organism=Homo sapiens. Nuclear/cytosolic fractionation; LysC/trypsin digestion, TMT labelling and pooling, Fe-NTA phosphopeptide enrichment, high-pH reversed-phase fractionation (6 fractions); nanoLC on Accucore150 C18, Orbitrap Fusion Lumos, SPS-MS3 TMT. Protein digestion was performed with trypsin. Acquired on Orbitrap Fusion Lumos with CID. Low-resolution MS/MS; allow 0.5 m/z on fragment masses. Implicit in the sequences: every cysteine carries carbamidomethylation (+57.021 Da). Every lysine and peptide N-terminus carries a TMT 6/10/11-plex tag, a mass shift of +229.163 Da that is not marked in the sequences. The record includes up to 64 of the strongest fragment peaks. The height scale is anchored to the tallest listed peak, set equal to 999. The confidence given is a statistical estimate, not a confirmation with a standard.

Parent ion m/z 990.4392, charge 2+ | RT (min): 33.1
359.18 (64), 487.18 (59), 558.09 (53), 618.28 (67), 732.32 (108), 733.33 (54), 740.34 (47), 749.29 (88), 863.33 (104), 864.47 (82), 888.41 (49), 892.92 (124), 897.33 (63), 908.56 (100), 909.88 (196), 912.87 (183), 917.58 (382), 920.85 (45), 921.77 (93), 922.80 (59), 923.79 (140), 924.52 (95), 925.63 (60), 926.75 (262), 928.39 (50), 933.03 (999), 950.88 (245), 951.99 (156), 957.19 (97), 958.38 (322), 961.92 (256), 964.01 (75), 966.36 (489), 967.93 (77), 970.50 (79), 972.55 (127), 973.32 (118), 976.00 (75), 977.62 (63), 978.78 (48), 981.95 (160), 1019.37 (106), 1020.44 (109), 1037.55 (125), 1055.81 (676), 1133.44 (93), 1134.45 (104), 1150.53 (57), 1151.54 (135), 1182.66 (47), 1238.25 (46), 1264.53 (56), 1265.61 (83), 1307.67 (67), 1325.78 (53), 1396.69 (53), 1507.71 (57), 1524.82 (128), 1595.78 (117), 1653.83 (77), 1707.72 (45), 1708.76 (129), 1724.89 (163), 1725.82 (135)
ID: EQMMNSSIS(+79.97)SGSGSLR
Est. probability: 0.30
Next best: EQMMNSSISSGS(+79.97)GSLR, probability 0.30; EQMMNSSISSGSGS(+79.97)LR, probability 0.25; EQMMNSSISS(+79.97)GSGSLR, probability 0.15
Source protein: Disks large homolog 1 (DLG1, Q12959)
Location: 562-577
Species: Homo sapiens
Neutral mass: 1978.864 Da
Ions assigned (top candidate):
ion	m/z
b1	359.18
b2	487.18
b3	618.28
b4-NH3 or y8-H3PO4	732.32
b4	749.29
b5	863.33
b7-H2O or y11-H3PO4	1019.37
b7-NH3	1020.44
b7	1037.55
y12-H3PO4 or b8-NH3	1133.44
b8	1150.53
y13-H3PO4	1264.53
b13-H3PO4	1507.71
b15-H3PO4	1707.72